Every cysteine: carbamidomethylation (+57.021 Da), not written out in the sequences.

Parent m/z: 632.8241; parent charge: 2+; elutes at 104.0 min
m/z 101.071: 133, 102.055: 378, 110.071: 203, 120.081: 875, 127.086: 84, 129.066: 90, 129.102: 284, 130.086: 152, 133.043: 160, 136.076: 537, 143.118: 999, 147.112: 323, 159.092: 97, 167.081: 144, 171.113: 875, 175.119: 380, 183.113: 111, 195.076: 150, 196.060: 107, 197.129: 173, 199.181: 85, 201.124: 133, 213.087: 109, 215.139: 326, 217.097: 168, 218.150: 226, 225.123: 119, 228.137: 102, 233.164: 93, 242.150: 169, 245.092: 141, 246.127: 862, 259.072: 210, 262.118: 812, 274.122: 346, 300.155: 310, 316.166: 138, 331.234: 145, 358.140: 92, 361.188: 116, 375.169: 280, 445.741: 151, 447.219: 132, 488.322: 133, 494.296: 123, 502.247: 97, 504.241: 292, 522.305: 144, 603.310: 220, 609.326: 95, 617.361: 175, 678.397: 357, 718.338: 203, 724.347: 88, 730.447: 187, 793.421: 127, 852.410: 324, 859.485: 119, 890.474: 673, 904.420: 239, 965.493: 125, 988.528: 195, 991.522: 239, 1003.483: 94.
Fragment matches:
  175.119 y1
  522.305 y4
  678.397 y6
  793.421 y7
  890.474 y8
  445.741 y8++
  991.522 y9
  274.122 b2
  375.169 b3
  1003.483 b9
  133.043 a1
  246.127 a2
  120.081 imm(F)
Leading candidate: CLTPDGVFISR, 99%
Modifications: only the fixed ones
Calculated monoisotopic mass: 1263.6282 Da
Error: +4.3 ppm
Source protein: Innexin-5 (inx-5, Q23027)
Location: 347-357
Stretches of unproven order: C1-L2, G6-V7, F8-I9

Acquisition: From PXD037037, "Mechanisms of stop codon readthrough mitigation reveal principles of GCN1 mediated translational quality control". The study covers Caenorhabditis elegans and Homo sapiens. Protein cleavage by trypsin. Fragmentation was carried out by HCD, with Q Exactive HF as the instrument.